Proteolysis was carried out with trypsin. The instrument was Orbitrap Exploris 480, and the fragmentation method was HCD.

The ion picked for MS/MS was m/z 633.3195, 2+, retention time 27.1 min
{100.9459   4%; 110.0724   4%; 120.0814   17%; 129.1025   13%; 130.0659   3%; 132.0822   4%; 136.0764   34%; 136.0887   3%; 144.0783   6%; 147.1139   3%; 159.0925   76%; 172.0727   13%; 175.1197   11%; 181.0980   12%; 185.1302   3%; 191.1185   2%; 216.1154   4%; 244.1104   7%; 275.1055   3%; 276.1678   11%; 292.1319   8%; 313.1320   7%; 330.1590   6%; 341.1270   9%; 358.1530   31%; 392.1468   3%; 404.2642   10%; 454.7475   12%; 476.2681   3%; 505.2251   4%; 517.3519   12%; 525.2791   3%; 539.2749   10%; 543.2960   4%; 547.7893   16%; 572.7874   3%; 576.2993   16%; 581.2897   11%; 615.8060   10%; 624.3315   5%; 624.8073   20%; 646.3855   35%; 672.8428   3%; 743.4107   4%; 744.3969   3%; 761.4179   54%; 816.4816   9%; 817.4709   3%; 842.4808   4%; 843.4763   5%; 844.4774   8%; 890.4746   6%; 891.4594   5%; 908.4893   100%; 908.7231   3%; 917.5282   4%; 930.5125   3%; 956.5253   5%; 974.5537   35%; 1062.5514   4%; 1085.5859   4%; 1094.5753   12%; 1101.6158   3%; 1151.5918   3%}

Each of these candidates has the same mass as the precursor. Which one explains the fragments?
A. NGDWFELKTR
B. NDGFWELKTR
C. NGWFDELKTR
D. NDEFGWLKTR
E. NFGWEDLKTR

NGWFDELKTR, option C. Matches (b and y ions) = 10 for A, 7 for B, 15 for C, 6 for D and 8 for E.

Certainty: 99%
Ions assigned: 175.1197 -> y1+ | 276.1678 -> y2+ | 404.2642 -> y3+ | 517.3519 -> y4+ | 646.3855 -> y5+ | 761.4179 -> y6+ | 908.4893 -> y7+ | 454.7475 -> y7++ | 1094.5753 -> y8+ | 547.7893 -> y8++ | 1151.5918 -> y9+ | 576.2993 -> y9++ | 172.0727 -> b2+ | 358.1530 -> b3+ | 505.2251 -> b4+ | 743.4107 -> y6-H2O+ | 744.3969 -> y6-NH3+ | 890.4746 -> y7-H2O+ | 891.4594 -> y7-NH3+ | 539.2749 -> y8-NH3++ | 341.1270 -> b3-NH3+ | 144.0783 -> a2+ | 330.1590 -> a3+ | 624.8073 -> parent-NH3++ | 216.1154 -> internal GW-CO | 244.1104 -> internal GW | 392.1468 -> internal FDE | 120.0814 -> imm F | 159.0925 -> imm W